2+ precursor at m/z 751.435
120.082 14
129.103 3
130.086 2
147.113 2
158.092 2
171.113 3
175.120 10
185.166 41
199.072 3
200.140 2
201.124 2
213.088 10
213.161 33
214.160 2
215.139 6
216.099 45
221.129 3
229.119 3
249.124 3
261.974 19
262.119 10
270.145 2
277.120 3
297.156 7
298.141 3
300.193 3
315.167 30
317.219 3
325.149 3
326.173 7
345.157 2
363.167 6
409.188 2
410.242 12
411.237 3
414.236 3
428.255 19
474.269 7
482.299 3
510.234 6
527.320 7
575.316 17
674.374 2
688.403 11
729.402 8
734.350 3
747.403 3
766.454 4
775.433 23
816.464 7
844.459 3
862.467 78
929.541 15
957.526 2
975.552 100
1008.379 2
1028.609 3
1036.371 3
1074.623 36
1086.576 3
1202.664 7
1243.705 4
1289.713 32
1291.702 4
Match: LVSQVISSLTAS[Formyl]LR - 0.85
Modifications: formylation on S12
Molecular formula: C65H116N18O22
Calculated monoisotopic mass: 1500.8512 Da
Backbone bonds with an ion: 10 of 13
Precursor neutral mass: 1500.855 Da
Peak identities:
- 158.092: y1-NH3+
- 175.120: y1+
- 185.166: a2+
- 201.124: internal IS
- 213.161: b2+
- 215.139: internal LT
- 216.099: internal SQ
- 229.119: internal S[Formyl]L
- 297.156: internal VSQ-H2O
- 300.193: b3+
- 315.167: internal VSQ
- 410.242: b4-H2O+
- 414.236: internal VSQV
- 428.255: b4+
- 474.269: y4+
- 527.320: b5+
- 575.316: y5+
- 688.403: y6+
- 775.433: y7+
- 844.459: y8-H2O+
- 862.467: y8+
- 975.552: y9+
- 1028.609: b10+
- 1074.623: y10+
- 1289.713: y12+

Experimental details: The sample was prepared from Arabidopsis thaliana. Sample details: strain: Col-0; genotype: wild type; material: seedlings (cotyledons); treatment: none (no lincomycin); time: 6 days after sowing; extract: soluble protein fraction. The proteins had been digested by trypsin. The experiment used Q Exactive as its mass spectrometer.